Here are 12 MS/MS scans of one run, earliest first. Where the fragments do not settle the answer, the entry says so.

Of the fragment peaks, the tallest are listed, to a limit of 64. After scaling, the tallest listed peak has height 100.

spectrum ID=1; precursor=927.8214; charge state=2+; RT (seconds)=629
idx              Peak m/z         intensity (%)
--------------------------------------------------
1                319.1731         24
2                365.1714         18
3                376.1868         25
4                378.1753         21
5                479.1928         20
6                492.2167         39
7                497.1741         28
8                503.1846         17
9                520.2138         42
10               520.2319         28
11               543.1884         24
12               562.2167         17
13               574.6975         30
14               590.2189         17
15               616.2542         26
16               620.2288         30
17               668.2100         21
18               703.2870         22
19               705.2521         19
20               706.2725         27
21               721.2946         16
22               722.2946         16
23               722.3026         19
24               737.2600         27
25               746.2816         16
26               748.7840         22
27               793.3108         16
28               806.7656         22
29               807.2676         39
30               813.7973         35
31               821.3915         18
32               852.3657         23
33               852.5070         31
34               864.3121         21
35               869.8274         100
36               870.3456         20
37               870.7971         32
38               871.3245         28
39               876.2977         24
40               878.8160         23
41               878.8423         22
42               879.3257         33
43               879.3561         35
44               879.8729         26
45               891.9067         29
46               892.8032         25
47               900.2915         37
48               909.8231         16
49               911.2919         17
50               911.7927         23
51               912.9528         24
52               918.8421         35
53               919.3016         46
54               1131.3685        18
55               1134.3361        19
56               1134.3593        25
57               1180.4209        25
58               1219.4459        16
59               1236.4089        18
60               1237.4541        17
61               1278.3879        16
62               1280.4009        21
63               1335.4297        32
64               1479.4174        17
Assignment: NQGGYGGSSSS[Phospho]S[Phospho]SYGSGR
Probability: 0.10
Alternative assignments: NQGGYGGSSS[Phospho]SS[Phospho]SYGSGR (prob. 0.10); NQGGYGGSSS[Phospho]SSS[Phospho]YGSGR (prob. 0.10); NQGGYGGSSSS[Phospho]SS[Phospho]YGSGR (prob. 0.10); none of these (prob. 0.60)
Localization is not certain.
Peak annotations (best match): y(3)+ = 319.17, y(4)+ = 376.19, a(5)+ = 492.22, b(5)-NH3+ = 503.18, b(5)+ = 520.21, y(11)-H3PO4++ = 562.22, b(7)-H2O+ = 616.25, y(13)++ = 668.21, b(8)-H2O+ = 703.29, b(8)+ = 721.29, y(16)++ = 806.77, y(16)++ M+1 = 807.27, y(17)++ = 870.80, precursor-H3PO4++ = 878.84, precursor-NH3++ = 919.30, b(12)-H3PO4+ = 1131.37, y(10)+ = 1134.36, y(12)-H3PO4+ = 1180.42, y(13)-H3PO4+ = 1237.45, y(12)+ = 1278.39, y(13)+ = 1335.43, b(14)+ = 1479.42

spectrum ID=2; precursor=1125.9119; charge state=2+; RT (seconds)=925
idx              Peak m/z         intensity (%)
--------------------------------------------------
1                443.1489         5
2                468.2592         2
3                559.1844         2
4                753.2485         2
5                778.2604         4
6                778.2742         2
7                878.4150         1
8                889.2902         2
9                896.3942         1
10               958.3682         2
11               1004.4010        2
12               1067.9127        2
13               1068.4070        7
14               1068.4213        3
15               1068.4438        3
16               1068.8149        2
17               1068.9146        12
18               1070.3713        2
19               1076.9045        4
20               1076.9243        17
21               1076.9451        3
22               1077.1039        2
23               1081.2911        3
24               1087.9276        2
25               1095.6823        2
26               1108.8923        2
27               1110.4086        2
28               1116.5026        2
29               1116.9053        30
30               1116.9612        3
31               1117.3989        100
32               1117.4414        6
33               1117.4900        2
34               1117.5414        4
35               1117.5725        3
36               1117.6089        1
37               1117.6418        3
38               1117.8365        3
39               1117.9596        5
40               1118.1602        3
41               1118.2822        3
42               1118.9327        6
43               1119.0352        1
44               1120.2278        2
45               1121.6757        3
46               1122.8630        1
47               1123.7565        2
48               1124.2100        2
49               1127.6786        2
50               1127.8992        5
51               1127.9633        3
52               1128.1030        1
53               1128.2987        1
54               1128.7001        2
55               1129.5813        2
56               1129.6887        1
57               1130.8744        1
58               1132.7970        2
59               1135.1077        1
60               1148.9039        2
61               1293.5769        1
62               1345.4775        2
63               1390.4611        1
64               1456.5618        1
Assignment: QVTRDY[Phospho]DEEEQGY[Phospho]DSEK
Probability: 0.35
Alternative assignments: QVTRDY[Phospho]DEEEQGYDS[Phospho]EK (prob. 0.20); none of these (prob. 0.45)
Localization is not certain.
Peak annotations (best match): b(4)-NH3+ = 468.26, y(6)+ = 778.26, y(7)-NH3+ = 889.29, b(7)+ = 958.37, b(8)-NH3+ = 1070.37, precursor-H3PO4++ = 1076.92, precursor-H2O++ = 1116.91, precursor-NH3++ = 1117.40, b(10)+ = 1345.48, y(11)-H2O+ = 1390.46

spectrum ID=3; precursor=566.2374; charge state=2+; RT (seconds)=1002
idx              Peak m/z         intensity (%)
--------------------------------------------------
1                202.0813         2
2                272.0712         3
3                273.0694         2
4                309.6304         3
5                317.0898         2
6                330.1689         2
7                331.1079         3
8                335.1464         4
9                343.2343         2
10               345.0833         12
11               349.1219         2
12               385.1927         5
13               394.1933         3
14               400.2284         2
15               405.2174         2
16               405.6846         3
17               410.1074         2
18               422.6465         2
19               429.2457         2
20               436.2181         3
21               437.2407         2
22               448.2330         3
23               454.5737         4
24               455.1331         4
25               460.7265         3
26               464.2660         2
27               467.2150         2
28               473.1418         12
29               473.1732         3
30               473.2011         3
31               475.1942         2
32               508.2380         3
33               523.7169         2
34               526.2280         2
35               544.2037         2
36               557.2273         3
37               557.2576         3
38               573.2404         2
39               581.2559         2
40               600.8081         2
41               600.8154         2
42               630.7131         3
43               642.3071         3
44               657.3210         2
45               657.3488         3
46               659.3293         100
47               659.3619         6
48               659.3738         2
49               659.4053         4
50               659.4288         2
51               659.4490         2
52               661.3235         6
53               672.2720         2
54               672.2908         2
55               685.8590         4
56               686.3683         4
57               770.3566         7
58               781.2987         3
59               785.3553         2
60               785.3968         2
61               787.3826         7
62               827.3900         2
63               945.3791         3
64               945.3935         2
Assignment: Y[Phospho]TQPNIC[Carbamidomethyl]R
Probability: 0.98
Theoretical neutral mass: 1130.4580 Da
Peak annotations: a(2)+ = 317.09, y(5)++ = 330.17, y(2)+ = 335.15, b(2)+ = 345.08, y(6)++ = 394.19, y(3)+ = 448.23, b(3)-H2O+ = 455.13, b(3)+ = 473.14, precursor-H2O++ = 557.23, y(5)-NH3+ = 642.31, y(5)+ = 659.33, y(6)-NH3+ = 770.36, y(6)+ = 787.38

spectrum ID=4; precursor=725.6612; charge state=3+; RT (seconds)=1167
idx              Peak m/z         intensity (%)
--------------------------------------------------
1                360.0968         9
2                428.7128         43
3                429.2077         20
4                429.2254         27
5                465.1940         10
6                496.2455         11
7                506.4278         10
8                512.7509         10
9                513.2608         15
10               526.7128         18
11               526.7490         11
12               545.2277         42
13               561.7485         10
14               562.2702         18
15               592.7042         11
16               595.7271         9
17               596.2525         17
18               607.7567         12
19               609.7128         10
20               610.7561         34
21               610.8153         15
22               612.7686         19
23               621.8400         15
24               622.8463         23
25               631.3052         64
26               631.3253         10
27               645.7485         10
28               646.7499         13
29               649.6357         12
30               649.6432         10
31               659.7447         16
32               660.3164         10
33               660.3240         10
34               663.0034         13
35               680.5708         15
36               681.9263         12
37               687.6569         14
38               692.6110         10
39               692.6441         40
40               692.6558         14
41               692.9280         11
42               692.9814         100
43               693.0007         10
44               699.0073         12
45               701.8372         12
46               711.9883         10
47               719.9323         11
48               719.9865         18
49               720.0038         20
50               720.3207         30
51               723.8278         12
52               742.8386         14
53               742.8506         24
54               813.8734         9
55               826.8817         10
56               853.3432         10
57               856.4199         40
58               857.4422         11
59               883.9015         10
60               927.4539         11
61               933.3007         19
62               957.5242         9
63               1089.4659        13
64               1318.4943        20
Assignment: DDTSRY[Phospho]DERPGPSPLPHR
Probability: 0.35
Alternative assignments: DDTS[Phospho]RYDERPGPSPLPHR (prob. 0.15); DDT[Phospho]SRYDERPGPSPLPHR (prob. 0.05); none of these (prob. 0.45)
Localization is not certain.
Peak annotations (best match): b(9)++ = 609.71, y(11)++ = 621.84, precursor-H3PO4+++ = 693.00, precursor-NH3+++ = 719.99, precursor-NH3+++ M+1 = 720.32, b(7)+ = 933.30, y(9)+ = 957.52

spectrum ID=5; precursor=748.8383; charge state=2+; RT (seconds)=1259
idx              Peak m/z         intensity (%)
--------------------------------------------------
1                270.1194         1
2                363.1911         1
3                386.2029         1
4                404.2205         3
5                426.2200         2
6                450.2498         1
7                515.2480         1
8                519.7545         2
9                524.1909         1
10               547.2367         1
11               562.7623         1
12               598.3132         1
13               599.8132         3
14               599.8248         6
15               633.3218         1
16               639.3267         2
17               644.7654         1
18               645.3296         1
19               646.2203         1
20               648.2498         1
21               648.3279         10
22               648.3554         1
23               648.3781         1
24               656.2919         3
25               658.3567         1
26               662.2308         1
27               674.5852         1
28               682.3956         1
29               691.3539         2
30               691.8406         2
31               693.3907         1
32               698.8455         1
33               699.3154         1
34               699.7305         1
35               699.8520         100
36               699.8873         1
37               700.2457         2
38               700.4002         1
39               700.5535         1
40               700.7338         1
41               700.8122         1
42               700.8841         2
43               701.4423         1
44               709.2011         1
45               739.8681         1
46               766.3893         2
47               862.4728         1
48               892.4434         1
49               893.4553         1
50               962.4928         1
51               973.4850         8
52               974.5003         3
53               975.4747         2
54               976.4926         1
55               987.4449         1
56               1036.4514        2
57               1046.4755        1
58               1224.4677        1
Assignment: MS[Phospho]PKPELTEEQK
Probability: 0.90
Theoretical neutral mass: 1495.6630 Da
Peak annotations: y(3)-H2O+ = 386.20, y(3)+ = 404.22, b(4)-H3PO4+ = 426.22, y(4)-H2O+ = 515.25, b(4)+ = 524.19, b(9)++ = 547.24, b(10)-H3PO4++ = 562.76, y(10)++ = 599.82, precursor-H3PO4++ = 699.85, y(8)+ = 973.49

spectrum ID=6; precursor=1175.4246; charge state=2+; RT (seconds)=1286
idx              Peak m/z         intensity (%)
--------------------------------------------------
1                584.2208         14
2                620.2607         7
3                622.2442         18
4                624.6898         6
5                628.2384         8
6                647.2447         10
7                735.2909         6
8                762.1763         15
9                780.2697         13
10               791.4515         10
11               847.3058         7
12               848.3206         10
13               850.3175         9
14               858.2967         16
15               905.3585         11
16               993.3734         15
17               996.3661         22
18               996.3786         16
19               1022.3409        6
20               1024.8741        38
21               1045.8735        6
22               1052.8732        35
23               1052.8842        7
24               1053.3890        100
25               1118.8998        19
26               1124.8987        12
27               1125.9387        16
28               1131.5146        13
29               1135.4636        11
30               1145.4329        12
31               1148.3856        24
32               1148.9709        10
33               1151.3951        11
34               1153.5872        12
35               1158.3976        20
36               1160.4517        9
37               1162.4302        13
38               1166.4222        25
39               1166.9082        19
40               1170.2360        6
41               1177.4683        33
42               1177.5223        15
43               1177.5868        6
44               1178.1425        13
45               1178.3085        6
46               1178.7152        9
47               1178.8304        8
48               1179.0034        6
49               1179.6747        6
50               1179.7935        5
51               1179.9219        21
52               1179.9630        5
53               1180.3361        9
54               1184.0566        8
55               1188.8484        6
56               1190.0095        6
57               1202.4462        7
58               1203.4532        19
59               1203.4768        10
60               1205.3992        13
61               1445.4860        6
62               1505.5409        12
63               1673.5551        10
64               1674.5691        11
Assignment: NMGGPYGGGNY[Phospho]GPGGSGGSGGY[Phospho]GGR
Probability: 0.65
Alternative assignments: NMGGPYGGGNY[Phospho]GPGGSGGS[Phospho]GGYGGR (prob. 0.20)
Localization is not certain.
Peak annotations (best match): b(6)+ = 620.26, y(16)++ = 780.27, y(9)+ = 847.31, b(10)+ = 905.36, y(23)++ = 1052.88, y(13)+ = 1145.43, b(11)+ = 1148.39, precursor-H2O++ = 1166.42, precursor-NH3++ = 1166.91, y(14)+ = 1202.45, b(12)+ = 1205.40, y(15)+ = 1445.49, y(18)+ = 1673.56, y(18)+ M+1 = 1674.57

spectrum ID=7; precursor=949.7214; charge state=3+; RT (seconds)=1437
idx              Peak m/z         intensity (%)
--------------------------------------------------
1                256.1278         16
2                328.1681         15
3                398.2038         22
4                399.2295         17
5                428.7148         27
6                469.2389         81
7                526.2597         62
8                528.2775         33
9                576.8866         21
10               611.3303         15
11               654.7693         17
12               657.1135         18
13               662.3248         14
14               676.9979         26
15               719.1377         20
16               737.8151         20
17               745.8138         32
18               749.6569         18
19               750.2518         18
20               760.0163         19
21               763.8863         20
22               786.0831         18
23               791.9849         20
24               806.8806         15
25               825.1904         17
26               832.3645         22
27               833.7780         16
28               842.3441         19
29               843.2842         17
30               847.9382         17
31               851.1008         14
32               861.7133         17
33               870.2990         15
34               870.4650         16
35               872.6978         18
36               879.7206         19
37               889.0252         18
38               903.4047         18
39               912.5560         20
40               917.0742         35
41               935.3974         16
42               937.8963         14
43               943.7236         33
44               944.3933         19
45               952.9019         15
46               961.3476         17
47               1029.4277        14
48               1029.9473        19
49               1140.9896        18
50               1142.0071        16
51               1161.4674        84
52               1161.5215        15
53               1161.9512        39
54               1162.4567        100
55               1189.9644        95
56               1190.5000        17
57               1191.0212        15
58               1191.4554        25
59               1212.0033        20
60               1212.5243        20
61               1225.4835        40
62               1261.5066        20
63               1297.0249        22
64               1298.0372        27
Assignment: [Acetyl]-AAAAAAGPS[Phospho]PGSGPGDS[Phospho]PEGPEGEAPERR
Probability: 0.85
Alternative assignments: none of these (prob. 0.15)
Theoretical neutral mass: 2846.1546 Da
Peak annotations: b(3)+ = 256.13, b(5)+ = 398.20, b(6)+ = 469.24, b(7)+ = 526.26, y(5)-NH3+ = 611.33, y(13)++ = 745.81, y(18)-H3PO4++ = 903.40, precursor-H2O+++ = 943.72, b(11)+ = 944.39, y(20)++ = 1029.43, y(23)++ = 1189.96, y(25)-H3PO4++ = 1212.00, y(24)++ = 1225.48

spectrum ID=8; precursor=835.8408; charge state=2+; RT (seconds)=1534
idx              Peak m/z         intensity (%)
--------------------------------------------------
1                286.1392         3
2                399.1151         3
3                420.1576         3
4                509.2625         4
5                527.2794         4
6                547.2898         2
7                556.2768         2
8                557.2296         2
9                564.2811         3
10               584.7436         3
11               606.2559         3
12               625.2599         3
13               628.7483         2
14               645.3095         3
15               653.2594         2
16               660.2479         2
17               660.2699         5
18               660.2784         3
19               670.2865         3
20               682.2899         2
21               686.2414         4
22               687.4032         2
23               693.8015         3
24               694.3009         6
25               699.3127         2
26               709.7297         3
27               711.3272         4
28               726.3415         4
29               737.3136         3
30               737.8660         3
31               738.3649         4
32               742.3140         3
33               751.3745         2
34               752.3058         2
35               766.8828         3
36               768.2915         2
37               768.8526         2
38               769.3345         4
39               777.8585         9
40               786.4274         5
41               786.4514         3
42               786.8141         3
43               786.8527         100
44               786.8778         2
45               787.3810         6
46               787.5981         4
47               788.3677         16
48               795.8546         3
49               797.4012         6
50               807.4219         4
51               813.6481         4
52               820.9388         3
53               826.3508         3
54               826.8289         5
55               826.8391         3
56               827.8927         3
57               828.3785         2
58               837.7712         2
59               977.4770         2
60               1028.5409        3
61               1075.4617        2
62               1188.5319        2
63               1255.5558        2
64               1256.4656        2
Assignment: VSIS[Phospho]EGDDKIEY[Phospho]R
Probability: 0.95
Theoretical neutral mass: 1669.6638 Da
Peak annotations: a(6)+ = 625.26, b(6)+ = 653.26, y(4)+ = 660.28, y(10)++ = 686.24, y(11)-H3PO4++ = 693.80, y(12)-H3PO4++ = 737.31, b(7)+ = 768.29, precursor-H3PO4++ = 786.85, y(5)+ = 788.37, precursor-H2O++ = 826.83, y(8)+ = 1075.46

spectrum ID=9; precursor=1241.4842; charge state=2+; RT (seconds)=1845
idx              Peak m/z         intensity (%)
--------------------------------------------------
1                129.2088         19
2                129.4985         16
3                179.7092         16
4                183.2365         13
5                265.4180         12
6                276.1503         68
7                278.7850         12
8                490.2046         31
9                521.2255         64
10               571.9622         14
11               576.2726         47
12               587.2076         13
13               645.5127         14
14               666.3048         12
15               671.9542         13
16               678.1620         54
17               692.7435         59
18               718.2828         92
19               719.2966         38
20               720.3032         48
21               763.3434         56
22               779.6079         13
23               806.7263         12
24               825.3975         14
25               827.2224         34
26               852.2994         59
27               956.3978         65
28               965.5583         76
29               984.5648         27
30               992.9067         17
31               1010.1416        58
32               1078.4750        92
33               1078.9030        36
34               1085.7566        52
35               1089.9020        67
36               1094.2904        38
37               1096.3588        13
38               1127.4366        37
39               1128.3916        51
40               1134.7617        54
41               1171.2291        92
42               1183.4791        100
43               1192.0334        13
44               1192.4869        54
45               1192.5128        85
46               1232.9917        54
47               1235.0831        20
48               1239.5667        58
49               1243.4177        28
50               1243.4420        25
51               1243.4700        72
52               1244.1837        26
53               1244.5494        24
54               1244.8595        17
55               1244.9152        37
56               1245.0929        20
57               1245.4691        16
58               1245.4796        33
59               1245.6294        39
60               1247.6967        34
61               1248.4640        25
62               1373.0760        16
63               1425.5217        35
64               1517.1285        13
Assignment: DLGSTEDGDGTDDFLT[Phospho]DKEDEK
Probability: 0.30
Alternative assignments: DLGSTEDGDGT[Phospho]DDFLTDKEDEK (prob. 0.15); DLGS[Phospho]TEDGDGTDDFLTDKEDEK (prob. 0.10); none of these (prob. 0.45)
Localization is not certain.
Peak annotations (best match): y(2)+ = 276.15, b(7)+ = 718.28, y(6)+ = 763.34, y(19)-H2O++ = 1089.90, y(20)++ = 1127.44, precursor-H3PO4++ = 1192.49, precursor-NH3++ = 1232.99, b(14)+ = 1425.52

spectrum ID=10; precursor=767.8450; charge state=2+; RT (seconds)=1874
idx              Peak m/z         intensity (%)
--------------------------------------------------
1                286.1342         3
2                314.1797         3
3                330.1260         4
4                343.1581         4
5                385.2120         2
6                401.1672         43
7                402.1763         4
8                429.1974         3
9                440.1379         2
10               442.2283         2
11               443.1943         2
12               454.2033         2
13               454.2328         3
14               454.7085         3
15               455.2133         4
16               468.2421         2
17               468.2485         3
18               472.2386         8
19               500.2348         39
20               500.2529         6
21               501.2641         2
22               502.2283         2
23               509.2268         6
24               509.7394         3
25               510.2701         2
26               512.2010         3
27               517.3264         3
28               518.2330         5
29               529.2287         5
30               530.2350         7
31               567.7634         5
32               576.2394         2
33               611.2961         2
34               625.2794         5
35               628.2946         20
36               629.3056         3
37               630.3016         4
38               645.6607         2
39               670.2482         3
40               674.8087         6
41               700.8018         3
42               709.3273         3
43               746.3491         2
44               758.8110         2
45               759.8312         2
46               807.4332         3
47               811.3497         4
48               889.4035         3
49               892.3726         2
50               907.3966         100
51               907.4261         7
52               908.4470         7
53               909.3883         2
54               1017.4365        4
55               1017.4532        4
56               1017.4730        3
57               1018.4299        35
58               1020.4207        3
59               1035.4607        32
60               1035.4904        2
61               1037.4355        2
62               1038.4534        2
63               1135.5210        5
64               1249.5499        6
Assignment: ADVDVQPY[Phospho]AFTTK
Probability: 0.85
Alternative assignments: none of these (prob. 0.15)
Theoretical neutral mass: 1533.6752 Da
Peak annotations: b(4)+ = 401.17, int(DVDV) = 429.20, int(VDVQ) = 442.23, y(7)++ = 454.20, a(5)+ = 472.24, b(5)+ = 500.23, y(8)-H2O++ = 509.23, y(8)++ = 518.23, y(9)++ = 567.76, y(10)++ = 625.28, b(6)+ = 628.29, y(11)++ = 674.81, y(7)+ = 907.40, y(8)-H2O+ = 1017.44, y(8)-NH3+ = 1018.43, y(8)+ = 1035.46, y(10)+ = 1249.55

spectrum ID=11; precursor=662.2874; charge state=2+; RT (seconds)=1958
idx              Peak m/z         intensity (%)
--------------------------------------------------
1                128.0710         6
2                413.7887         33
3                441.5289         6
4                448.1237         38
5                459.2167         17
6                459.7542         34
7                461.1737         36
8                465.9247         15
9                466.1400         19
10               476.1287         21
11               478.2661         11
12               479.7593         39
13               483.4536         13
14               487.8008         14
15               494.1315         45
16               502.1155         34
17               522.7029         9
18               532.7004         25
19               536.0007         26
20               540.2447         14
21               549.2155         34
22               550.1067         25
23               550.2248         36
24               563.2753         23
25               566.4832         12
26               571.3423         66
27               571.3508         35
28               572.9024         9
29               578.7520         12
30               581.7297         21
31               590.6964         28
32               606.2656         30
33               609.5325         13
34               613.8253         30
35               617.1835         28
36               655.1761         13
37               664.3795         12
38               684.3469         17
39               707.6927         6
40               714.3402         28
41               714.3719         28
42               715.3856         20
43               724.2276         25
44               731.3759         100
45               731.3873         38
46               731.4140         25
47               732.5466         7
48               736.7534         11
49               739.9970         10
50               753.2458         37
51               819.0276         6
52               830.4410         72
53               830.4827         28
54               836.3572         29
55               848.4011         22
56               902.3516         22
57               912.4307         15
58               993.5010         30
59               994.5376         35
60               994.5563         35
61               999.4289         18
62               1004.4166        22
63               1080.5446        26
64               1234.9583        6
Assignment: Y[Phospho]SYVC[Carbamidomethyl]PDLVK
Probability: 0.98
Theoretical neutral mass: 1322.5618 Da
Peak annotations: a(3)+ = 466.14, b(3)-H2O+ = 476.13, b(3)+ = 494.13, y(5)+ = 571.34, y(6)-NH3+ = 714.34, y(6)+ = 731.38, y(7)+ = 830.44, y(8)+ = 993.50, y(9)+ = 1080.54

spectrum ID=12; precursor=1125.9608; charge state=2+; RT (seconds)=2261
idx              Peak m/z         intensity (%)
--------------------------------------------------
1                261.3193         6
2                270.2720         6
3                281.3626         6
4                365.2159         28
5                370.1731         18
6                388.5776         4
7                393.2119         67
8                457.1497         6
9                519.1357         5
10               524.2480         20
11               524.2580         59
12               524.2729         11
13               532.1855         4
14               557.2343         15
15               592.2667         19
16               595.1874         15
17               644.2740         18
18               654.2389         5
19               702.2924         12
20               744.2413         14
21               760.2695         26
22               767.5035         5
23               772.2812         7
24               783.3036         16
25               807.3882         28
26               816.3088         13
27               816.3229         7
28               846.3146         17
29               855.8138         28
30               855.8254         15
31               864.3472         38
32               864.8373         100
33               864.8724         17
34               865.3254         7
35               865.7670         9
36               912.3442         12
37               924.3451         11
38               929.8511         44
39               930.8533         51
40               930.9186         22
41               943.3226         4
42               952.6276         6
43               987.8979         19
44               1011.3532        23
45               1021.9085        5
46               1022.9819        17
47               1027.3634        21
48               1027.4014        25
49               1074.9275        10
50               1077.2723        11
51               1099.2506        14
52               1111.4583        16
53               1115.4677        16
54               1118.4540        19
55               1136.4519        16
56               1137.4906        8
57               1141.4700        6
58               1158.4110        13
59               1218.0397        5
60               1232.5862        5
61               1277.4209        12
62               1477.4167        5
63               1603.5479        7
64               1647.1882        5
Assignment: [Gln->pyro-Glu]-QPAIMPGQSY[Phospho]GLEDGSC[Carbamidomethyl]SYK
Probability: 0.90
Theoretical neutral mass: 2249.9010 Da
Peak annotations: a(4)+ = 365.22, int(PGQS) = 370.17, b(4)+ = 393.21, b(5)+ = 524.26, y(4)+ = 557.23, y(5)+ = 644.27, y(7)+ = 816.32, y(15)-NH3++ = 855.83, y(15)++ = 864.35, y(16)++ = 929.85, y(18)++ = 1021.91, y(10)+ = 1115.47, b(10)-H2O+ = 1118.45, b(10)+ = 1136.45

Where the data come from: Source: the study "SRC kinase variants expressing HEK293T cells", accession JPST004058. The sample material stems from Homo sapiens. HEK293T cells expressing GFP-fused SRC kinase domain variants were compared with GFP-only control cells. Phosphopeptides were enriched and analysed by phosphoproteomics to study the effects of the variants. Conditions of this sample: strain: HEK293T; material: cell lysate; extract: TiO2 phosphopeptide enrichment. Digested with trypsin.